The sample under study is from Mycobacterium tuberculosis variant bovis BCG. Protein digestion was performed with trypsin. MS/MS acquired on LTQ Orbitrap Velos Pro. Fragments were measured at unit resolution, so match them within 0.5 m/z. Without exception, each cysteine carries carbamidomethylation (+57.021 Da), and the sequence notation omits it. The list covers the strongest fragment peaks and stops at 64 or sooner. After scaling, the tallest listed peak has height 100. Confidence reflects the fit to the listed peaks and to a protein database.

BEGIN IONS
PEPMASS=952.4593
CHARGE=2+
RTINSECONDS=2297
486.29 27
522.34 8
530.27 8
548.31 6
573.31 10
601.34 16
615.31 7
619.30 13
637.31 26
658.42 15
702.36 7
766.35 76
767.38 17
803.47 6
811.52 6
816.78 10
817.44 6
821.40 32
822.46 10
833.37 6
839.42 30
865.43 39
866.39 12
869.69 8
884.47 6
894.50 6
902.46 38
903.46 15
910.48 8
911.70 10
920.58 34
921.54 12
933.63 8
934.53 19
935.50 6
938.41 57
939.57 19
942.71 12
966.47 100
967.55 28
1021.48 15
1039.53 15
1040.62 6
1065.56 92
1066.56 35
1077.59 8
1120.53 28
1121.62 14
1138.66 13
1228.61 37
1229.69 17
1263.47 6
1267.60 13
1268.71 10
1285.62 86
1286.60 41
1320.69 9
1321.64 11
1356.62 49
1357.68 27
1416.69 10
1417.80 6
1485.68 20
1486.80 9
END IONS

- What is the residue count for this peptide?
  It contains 17 residues.

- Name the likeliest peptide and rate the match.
  TGLFEAGYVTVEDM(+15.99)LSR - 99%

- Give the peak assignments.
  522.34 y4; 637.31 y5; 766.35 y6; 865.43 y7; 966.47 y8; 1065.56 y9; 1228.61 y10; 1285.62 y11; 1356.62 y12; 1485.68 y13; 548.31 b5; 619.30 b6; 839.42 b8; 938.41 b9; 1039.53 b10; 1138.66 b11; 1267.60 b12; 530.27 b5-H2O; 601.34 b6-H2O; 658.42 b7-H2O; 821.40 b8-H2O; 1021.48 b10-H2O; 1120.53 b11-H2O; 910.48 a9; 767.38 y6 isotope; 822.46 b8-H2O isotope; 866.39 y7 isotope; 939.57 b9 isotope; 967.55 y8 isotope; 1040.62 b10 isotope; 1066.56 y9 isotope; 1121.62 b11-H2O isotope; 1229.69 y10 isotope; 1268.71 b12 isotope; 1286.60 y11 isotope; 1357.68 y12 isotope; 1486.80 y13 isotope

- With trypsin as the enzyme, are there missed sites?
  There are none.